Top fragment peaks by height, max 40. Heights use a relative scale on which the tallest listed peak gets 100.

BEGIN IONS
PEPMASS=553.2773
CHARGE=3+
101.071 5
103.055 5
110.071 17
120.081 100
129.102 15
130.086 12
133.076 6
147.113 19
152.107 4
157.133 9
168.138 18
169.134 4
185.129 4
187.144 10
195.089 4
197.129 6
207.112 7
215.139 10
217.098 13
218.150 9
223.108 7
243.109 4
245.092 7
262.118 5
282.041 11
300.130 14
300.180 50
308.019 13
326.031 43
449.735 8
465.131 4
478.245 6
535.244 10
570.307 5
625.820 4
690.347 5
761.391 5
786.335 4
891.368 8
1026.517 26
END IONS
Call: FNQEIAGHEELTAAK [very high, 99%]
Modified residues: none | Chemical formula: C72H112N20O25 | Calculated monoisotopic mass: 1656.8107 Da | Mass error: -0.4 ppm | Intensity explained: 56% | Bonds covered: 7 of 14 | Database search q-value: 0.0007 | Neutral mass: 1656.810 Da | Order not shown by the fragments: F1-N2, Q3-E4, H8-A13
Labelled peaks: 101.07 -> Imm-Q, 110.07 -> Imm-H, 120.08 -> Imm-F, 129.10 -> y1-H2O, 130.09 -> y1-NH3, 147.11 -> y1, 157.13 -> internal IA-CO, 185.13 -> internal IA, 187.14 -> internal LT-CO, 195.09 -> internal GH, 197.13 -> internal LT-H2O, 215.14 -> internal LT, 218.15 -> y2, 243.11 -> internal NQ, 245.09 -> b2-NH3, 262.12 -> b2, 449.74 -> y8(2+), 478.25 -> y9(2+), 570.31 -> y11(2+), 625.82 -> y12-H2O(2+), 690.35 -> y13-NH3(2+), 1026.52 -> y10

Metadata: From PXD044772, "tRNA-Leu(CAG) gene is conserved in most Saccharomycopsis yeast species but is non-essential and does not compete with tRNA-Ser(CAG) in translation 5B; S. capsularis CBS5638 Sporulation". Sampled organism(s): Saccharomycopsis capsularis. The study asks whether the conserved tRNA-Leu(CAG) gene in Saccharomycopsis yeasts causes CUG codons to be read as leucine as well as serine, especially during meiosis and sporulation. This dataset holds label-free proteomics of sporulating Saccharomycopsis capsularis CBS5638 cultures, processed either as column-fractionated peptides or as whole cell lysates. The aim is to detect which amino acid is found at CUG codon sites. Recorded for this sample: strain: CBS5638; material: cells; treatment: sporulation; time: 24 days; medium: YM agar. Protease for the digest: trypsin. Data acquired on Q Exactive. Multiply charged fragments may be listed at their singly charged m/z, since the data were charge-deconvoluted.